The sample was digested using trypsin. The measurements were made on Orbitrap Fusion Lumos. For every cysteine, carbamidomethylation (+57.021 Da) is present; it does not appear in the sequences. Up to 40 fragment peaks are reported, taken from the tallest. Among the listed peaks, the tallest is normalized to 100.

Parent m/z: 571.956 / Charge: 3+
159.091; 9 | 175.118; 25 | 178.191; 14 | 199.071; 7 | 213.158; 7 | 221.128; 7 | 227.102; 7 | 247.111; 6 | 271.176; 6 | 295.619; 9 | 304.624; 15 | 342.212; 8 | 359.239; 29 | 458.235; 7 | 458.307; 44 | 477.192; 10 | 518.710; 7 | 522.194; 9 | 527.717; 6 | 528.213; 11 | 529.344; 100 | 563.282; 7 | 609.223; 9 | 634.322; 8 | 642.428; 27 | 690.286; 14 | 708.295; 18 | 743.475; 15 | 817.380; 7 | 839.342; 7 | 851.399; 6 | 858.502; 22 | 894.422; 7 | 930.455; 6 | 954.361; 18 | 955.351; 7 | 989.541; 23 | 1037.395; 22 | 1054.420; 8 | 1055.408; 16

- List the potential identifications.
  {"QSEGHSVMDTLAVALR": 0.99}

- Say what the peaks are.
  y5: 529.344
y4: 458.307
y3: 359.239
y6: 642.428
y1: 175.118
y9: 989.541
y8: 858.502
b9-NH3: 954.361
b7-NH3: 708.295
b10-NH3: 1055.408
y7: 743.475
b6-H2O++: 304.624
b9-H2O++: 477.192
b5-NH3: 522.194
b6-NH3: 609.223
y3-NH3: 342.212
b10-H2O: 1054.420
b2-NH3: 199.071
b10-H2O++: 527.717
y2-NH3: 271.176

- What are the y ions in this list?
  y1, y3, y4, y5, y6, y7, y8 and y9.

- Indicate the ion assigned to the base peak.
  Peak at m/z 529.344, assigned y5: the last 5 residues (AVALR), charge 1+.